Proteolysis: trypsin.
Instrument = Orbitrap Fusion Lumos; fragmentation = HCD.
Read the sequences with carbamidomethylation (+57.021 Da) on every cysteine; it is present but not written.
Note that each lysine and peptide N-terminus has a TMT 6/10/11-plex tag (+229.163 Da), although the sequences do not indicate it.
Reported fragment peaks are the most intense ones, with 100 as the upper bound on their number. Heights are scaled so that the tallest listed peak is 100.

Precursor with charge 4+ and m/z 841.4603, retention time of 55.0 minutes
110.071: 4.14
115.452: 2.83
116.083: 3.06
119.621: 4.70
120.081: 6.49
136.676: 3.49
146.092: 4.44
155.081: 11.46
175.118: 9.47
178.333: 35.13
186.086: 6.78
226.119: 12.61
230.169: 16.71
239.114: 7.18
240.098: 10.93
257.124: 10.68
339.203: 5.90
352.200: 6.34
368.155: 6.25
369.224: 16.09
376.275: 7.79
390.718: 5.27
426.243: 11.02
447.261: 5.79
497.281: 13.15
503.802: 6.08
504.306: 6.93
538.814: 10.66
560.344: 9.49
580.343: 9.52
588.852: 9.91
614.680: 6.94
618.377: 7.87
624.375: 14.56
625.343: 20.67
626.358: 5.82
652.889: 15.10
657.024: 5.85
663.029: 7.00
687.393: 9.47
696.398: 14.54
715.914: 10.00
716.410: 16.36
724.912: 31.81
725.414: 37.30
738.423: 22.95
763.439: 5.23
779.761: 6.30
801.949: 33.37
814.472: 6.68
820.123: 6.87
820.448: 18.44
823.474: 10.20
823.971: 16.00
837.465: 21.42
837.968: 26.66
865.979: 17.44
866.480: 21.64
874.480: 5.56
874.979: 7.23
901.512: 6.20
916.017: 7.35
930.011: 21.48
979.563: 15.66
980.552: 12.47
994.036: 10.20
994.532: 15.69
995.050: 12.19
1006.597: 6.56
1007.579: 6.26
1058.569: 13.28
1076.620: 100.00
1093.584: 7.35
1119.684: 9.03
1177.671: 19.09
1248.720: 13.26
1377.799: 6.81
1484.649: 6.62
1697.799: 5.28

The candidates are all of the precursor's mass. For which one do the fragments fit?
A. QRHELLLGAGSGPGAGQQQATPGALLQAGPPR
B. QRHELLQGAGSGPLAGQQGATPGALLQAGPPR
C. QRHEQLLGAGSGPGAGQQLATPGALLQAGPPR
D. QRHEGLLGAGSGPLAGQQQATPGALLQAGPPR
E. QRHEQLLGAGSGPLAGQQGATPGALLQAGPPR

Choose A, QRHELLLGAGSGPGAGQQQATPGALLQAGPPR. Looking at matched b and y ions, we get 29 for A, 18 for B, 14 for C, 19 for D and 15 for E.

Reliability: 98%
Fragment assignments:
1076.620 → y11
725.414 → b12^2 isotope
801.949 → b14^2
724.912 → b12^2
837.968 → b15^2 isotope
738.423 → y7
866.480 → b16^2 isotope
930.011 → b17^2
837.465 → b15^2
625.343 → y6
1177.671 → y12
865.979 → b16^2
230.169 → tag ion
716.410 → b12-17^2
369.224 → y3
994.532 → b18^2 isotope
979.563 → y10
652.889 → b10^2
624.375 → b9^2
696.398 → b11^2
1248.720 → y13
497.281 → y5
226.119 → internal-PGA
155.081 → internal-GP
426.243 → y4
257.124 → internal-QQ
538.814 → y11^2
994.036 → b18^2
715.914 → b12-18^2
588.852 → b8^2
580.343 → b8-17^2
560.344 → b7^2
175.118 → y1
687.393 → b11-18^2
1119.684 → b7
1093.584 → b20^2
663.029 → b18^3
504.306 → b6^2 isotope
186.086 → internal-GQ
1006.597 → b6
352.200 → y3-17
503.802 → b6^2
339.203 → internal-PGAL
447.261 → b5^2
390.718 → b4^2
110.071 → imm(H)